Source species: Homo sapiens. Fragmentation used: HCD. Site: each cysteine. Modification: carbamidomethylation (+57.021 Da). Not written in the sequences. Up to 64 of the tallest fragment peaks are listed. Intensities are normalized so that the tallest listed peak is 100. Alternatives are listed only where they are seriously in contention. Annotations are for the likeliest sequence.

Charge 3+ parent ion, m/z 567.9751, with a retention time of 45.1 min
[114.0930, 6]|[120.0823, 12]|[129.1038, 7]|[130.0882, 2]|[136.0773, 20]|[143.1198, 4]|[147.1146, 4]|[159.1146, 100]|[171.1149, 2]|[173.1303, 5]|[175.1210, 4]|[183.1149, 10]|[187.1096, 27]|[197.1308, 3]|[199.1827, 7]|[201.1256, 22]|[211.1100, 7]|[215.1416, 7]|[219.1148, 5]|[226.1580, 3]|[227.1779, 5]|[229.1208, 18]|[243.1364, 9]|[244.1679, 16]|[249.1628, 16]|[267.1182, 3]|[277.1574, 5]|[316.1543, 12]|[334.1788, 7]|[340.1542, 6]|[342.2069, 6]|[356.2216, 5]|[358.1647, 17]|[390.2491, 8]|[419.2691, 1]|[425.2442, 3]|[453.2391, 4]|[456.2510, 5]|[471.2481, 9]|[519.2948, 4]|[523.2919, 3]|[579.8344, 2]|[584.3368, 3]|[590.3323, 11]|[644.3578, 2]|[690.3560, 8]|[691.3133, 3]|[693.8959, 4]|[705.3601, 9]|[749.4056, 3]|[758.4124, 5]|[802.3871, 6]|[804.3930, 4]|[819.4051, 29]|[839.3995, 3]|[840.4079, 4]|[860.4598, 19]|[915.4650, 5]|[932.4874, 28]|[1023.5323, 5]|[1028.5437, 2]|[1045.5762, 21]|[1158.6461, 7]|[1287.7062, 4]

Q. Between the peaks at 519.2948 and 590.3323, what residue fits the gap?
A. They sit 71.0375 apart, and that matches alanine (A) (residue mass 71.0371).

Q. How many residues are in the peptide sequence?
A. Residues: 15.

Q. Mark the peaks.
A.
y1	147.11
y3	390.25
y4	519.29
y5	590.33
y6	705.36
y7	819.41
y8	932.49
y9	1045.58
y9++	523.29
y10++	579.83
y11	1287.71
y11++	644.36
y12++	693.90
y13++	758.41
b2	187.11
b3	316.15
y1-H2O	129.10
y1-NH3	130.09
y8-NH3	915.47
y9-NH3	1028.54
y13-H2O++	749.41
a2	159.11
internal IL-CO	199.18
internal VE-CO	201.13
internal VE-H2O	211.11
internal EI-CO	215.14
internal IL	227.18
internal VE	229.12
internal EI	243.14
internal EVE-H2O	340.15
internal VEI	342.21
internal EIL	356.22
internal EVE	358.16
internal LLND	456.25
internal EVEI	471.25

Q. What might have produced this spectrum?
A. SVEVEILLNDAESRK
How sure: 0.99
Lower-ranked matches: nothing close

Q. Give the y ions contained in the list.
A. y1, y3, y4, y5, y6, y7, y8, y9, y10, y11, y12 and y13.

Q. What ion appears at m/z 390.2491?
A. m/z: 390.2491 | Ion: y3 | Description: the last 3 residues (SRK), charge 1+

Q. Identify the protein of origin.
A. Vacuolar protein sorting-associated protein 26B (VPS26B, Q4G0F5), residues 9 to 23.